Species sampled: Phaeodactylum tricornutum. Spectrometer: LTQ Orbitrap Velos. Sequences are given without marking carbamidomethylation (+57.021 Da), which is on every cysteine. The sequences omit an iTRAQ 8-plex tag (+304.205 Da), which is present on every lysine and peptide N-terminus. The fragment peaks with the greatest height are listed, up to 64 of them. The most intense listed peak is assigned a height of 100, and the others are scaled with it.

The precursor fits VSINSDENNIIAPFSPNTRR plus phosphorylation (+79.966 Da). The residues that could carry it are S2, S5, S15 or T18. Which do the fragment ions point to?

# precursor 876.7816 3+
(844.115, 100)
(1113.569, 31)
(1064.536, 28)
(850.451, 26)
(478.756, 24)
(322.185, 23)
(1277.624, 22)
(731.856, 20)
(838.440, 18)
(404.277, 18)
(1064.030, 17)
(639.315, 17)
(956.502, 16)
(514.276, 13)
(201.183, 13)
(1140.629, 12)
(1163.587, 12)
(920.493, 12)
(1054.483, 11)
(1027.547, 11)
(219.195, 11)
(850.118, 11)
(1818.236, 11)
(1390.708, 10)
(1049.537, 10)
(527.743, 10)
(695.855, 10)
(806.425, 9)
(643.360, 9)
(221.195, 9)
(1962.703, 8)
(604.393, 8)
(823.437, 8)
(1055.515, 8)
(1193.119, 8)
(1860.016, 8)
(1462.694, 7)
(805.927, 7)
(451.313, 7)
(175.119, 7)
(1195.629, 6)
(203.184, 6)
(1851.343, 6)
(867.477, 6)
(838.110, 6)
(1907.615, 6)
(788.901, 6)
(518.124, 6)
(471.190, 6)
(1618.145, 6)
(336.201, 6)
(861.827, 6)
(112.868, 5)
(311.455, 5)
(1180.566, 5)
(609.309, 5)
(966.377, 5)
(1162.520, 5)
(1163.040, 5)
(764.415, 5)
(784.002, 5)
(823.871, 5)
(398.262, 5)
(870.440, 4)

The site turns out to be S15: VSINSDENNIIAPFS(+79.97)PNTRR. The fragment evidence, y5 2+ at 322.185 and y5 at 643.360, agrees with S15 but not with T18. The site that agrees with b6 at 920.493, b8 at 1163.587 and b9 at 1277.624 is S15 and not S5. A fit to b6 at 920.493, b8 at 1163.587 and b9 at 1277.624 is obtained with S15 and not with S2.

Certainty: 99%
Fragment matches: y1 = 175.119, y5 2+ = 322.185, b1 = 404.277, y8-H3PO4 2+ = 478.756, y9-H3PO4 2+ = 514.276, y8 2+ = 527.743, b3 = 604.393, y5 = 643.360, y14-H3PO4 2+ = 805.927, y14-H3PO4 2+ isotope = 806.425, precursor-H3PO4 3+ = 844.115, b6 = 920.493, y8-H3PO4 = 956.502, y9-H3PO4 = 1027.547, b7 = 1049.537, y8 = 1054.483, y19-H3PO4 2+ = 1064.030, y19-H3PO4 2+ isotope = 1064.536, y10-H3PO4 = 1140.629, b8 = 1163.587, b9 = 1277.624, b10 = 1390.708